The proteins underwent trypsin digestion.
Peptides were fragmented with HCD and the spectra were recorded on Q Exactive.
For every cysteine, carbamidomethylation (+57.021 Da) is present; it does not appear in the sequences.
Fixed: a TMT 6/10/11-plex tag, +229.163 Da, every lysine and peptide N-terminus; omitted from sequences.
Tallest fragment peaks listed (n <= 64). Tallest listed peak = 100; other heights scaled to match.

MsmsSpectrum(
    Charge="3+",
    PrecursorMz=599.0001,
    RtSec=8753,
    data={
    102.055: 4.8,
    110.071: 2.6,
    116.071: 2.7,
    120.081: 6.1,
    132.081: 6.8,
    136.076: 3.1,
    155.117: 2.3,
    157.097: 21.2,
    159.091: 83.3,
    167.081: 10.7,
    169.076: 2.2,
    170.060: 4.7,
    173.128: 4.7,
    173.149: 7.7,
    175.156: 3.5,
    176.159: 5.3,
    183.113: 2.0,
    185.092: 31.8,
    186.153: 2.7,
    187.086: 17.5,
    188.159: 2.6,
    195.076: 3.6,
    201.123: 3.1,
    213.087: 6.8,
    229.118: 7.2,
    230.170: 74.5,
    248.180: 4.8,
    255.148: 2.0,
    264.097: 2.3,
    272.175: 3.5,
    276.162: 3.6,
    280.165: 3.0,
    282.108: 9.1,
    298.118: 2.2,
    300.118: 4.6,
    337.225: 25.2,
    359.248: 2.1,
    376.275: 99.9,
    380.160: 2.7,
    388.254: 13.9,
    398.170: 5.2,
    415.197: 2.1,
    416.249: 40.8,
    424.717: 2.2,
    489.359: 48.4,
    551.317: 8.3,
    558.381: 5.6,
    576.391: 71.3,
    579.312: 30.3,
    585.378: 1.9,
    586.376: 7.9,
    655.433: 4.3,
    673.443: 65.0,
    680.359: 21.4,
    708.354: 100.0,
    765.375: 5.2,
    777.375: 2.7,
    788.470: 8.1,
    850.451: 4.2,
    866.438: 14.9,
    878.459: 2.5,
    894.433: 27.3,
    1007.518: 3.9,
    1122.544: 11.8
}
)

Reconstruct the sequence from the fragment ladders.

Precursor: m/z 599.0001; charge: 3+; neutral mass: 1793.978 Da.

Reading the y ions from the C-terminus, with water plus a proton (19.018) as the start:
y1 376.275: +357.257 = K(+229.16)
y2 489.359: +113.084 = L/I
y3 576.391: +87.032 = S
y4 673.443: +97.052 = P
y5 788.470: +115.027 = D
Whole peptide (MH+) minus the last y ion: 1006.52 = a gap, not read here

In the b series, reading runs from the N-terminus and begins at a proton (1.007):
b1 416.249: +415.242 = W with the terminal +229.16
b2 579.312: +163.063 = Y
b3 708.354: +129.042 = E
b4 894.433: +186.079 = W
b5 1007.518: +113.085 = L/I
b6 1122.544: +115.026 = D

Answer: the peptide is WYEWLDPSIK, with calculated mass 1793.976 Da. Caveat: nothing in these steps tells L from I.

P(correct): 99%
Labelled peaks: 376.275 is y1+ | 489.359 is y2+ | 576.391 is y3+ | 673.443 is y4+ | 337.225 is y4++ | 788.470 is y5+ | 416.249 is b1+ | 579.312 is b2+ | 708.354 is b3+ | 894.433 is b4+ | 1007.518 is b5+ | 1122.544 is b6+ | 359.248 is y1-NH3+ | 558.381 is y3-H2O+ | 655.433 is y4-H2O+ | 388.254 is a1+ | 551.317 is a2+ | 680.359 is a3+ | 866.438 is a4+ | 157.097 is int. PS-CO | 167.081 is int. PS-H2O | 173.128 is int. SI-CO | 183.113 is int. SI-H2O | 185.092 is int. PS | 201.123 is int. SI | 213.087 is int. DP | 229.118 is int. LD | 282.108 is int. DPS-H2O | 300.118 is int. DPS | 415.197 is int. WLD | 102.055 is immonium E | 136.076 is immonium Y | 159.091 is immonium W | 230.170 is intact tag